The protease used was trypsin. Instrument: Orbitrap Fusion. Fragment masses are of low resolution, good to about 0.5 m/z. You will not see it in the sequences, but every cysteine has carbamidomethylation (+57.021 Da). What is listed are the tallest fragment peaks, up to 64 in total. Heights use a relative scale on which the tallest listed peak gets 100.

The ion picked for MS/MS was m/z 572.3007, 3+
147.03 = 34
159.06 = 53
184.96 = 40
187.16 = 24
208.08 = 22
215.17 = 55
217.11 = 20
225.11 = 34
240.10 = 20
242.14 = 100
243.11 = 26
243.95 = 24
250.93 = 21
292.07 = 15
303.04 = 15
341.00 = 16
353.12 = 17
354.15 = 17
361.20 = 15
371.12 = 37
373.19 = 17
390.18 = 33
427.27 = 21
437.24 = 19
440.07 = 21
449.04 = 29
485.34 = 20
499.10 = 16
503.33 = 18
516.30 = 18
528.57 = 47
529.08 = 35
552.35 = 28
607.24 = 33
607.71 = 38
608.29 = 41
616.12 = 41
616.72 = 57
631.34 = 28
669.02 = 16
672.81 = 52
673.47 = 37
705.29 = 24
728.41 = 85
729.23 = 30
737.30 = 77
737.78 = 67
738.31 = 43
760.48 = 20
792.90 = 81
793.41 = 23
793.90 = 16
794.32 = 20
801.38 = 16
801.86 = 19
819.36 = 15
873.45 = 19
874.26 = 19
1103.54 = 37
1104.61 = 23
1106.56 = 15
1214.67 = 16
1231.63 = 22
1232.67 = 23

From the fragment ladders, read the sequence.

The precursor, m/z 572.3007 with charge state 3+, has neutral mass 1713.880 Da.

y ladder (C-terminus first), start = water + proton (19.018):
y1 147.03: +128.01 = K/Q
y3 390.18: +243.15 = a gap that could be D + K/Q, or E + N, or G + W, or R + S
y4 503.33: +113.15 = L/I
y5 631.34: +128.01 = K/Q
y6 760.48: +129.14 = E
y7 873.45: +112.97 = L/I
y9 1103.54: +230.09 = a gap that could be D + D, or E + T, or M + V
y10 1231.63: +128.09 = K/Q
Taking the last y ion from MH+ leaves 483.26 = unidentified residues

For the b series, read from the N-terminus and start from a proton (1.007):
b2 242.14: +241.13 = a gap that could be K/Q + L/I
b3 371.12: +128.98 = E

Between the cleavages of b 371.12 and y 1231.63, by the precursor mass: 113.14 = L/I

Combined: <gap 241.13>EL(K/Q)<gap 230.09>LE(K/Q)L<gap 243.15>(K/Q). These steps give only the mass of each gap. I and L are not distinguished.

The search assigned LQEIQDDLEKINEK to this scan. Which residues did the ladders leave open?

241.13: LQ, 241.143 by calculation
230.09: DD, 230.054 by calculation
243.15: NE, 243.086 by calculation
Total: 1713.878 Da calculated, 1713.880 Da from the precursor.

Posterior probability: 0.99
Marked peaks: y1 = 147.03; y3 = 390.18; y4 = 503.33; y5 = 631.34; y6 = 760.48; y7 = 873.45; y7²⁺ = 437.24; y7³⁺ = 292.07; y9 = 1103.54; y9²⁺ = 552.35; y10 = 1231.63; y10²⁺ = 616.72; y11²⁺ = 672.81; y11³⁺ = 449.04; y12²⁺ = 737.30; y13²⁺ = 801.86; b2 = 242.14; b3 = 371.12; y3-NH3 = 373.19; b2-NH3 = 225.11; b3-H2O = 353.12; b10²⁺ or y10-H2O²⁺ = 607.24; y9 isotope = 1104.61